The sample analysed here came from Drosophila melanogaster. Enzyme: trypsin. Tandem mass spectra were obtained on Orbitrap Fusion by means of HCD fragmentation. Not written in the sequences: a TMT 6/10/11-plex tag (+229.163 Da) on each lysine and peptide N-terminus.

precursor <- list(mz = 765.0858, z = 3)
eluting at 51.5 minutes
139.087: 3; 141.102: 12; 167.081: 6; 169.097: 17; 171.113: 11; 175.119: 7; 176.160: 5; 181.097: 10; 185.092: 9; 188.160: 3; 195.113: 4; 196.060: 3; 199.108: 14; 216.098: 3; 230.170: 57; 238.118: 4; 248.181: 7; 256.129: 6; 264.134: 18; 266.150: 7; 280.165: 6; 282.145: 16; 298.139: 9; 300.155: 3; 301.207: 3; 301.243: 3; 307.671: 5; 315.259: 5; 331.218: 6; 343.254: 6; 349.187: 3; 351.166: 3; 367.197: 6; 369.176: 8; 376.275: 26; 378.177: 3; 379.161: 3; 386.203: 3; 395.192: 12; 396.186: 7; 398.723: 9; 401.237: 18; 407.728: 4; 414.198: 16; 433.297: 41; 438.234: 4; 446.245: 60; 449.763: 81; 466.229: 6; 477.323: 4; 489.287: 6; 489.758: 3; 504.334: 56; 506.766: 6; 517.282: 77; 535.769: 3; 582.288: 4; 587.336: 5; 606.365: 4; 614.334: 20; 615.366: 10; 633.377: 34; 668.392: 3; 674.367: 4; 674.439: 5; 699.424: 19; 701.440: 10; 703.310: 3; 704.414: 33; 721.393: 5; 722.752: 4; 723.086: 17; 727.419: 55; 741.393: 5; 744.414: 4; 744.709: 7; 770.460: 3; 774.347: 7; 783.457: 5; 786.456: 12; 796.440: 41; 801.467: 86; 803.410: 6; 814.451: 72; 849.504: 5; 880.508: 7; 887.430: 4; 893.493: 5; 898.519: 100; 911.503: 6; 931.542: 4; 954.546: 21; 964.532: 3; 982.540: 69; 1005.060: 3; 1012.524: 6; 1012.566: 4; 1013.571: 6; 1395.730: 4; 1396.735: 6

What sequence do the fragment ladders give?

From precursor m/z 765.0858 and charge 3+, the neutral mass comes to 2292.236 Da.

From the C-terminus, the y series, with water plus one proton (19.018) as its origin:
y1 376.275: +357.257 = K(+229.16)
y2 433.297: +57.022 = G
y3 504.334: +71.037 = A
y4 633.377: +129.043 = E
y5 704.414: +71.037 = A
y6 801.467: +97.053 = P
y7 898.519: +97.052 = P
y8 1012.566: +114.047 = N
The whole peptide (MH+) lies 1280.68 above the last y ion, matching a stretch of undetermined residues

b ions in order from the N-terminus, measured from a proton (1.007):
b1 331.218: +330.211 = T with the terminal +229.16
b2 446.245: +115.027 = D
b3 517.282: +71.037 = A
b4 614.334: +97.052 = P
b5 727.419: +113.085 = L/I
b6 814.451: +87.032 = S
b7 911.503: +97.052 = P
b8 982.540: +71.037 = A
b(n) 1395.730: +413.190 = a stretch of undetermined residues

Between the cleavages of b 982.540 and y 1012.566, by the precursor mass: 299.14 = a gap (could be L/I + W, in either order)

Combined: TDAPLSPA{299.14}NPPAEAGK. These steps give only the mass of each gap. Read L as L or I.

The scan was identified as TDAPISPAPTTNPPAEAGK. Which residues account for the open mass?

PTT weighs 299.148, for the gap of 299.14.
Peptide mass: 2292.237 Da (calculated).

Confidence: confident
Peak assignments:
y1	376.275
y2	433.297
y3	504.334
y4	633.377
y5	704.414
y6	801.467
y6^2+	401.237
y7	898.519
y7^2+	449.763
y8	1012.566
b1	331.218
b2	446.245
b3	517.282
b4	614.334
b5	727.419
b6	814.451
b7	911.503
b8	982.540
b12	1395.730
y4-18	615.366
y6-18	783.457
y7-18	880.508
b6-18	796.440
b7-18	893.493
b8-18	964.532
a3	489.287
a5	699.424
a6	786.456
a8	954.546
int AP-28	141.102
int SP-18	167.081
int AP	169.097
int PT-28	171.113
int PT-18	181.097
int SP	185.092
int PP	195.113
int PT	199.108
int TN	216.098
int SPA-18	238.118
int SPA	256.129
int PAP	266.150
int PTT-18	282.145
int PAE	298.139
int PTT	300.155
int PAPT	367.197
int PAEA	369.176
int PPAE	395.192
int PTTN	414.198
int PPAEA	466.229
int PAPTTN	582.288
tag ion	230.170
b12 isotope	1396.735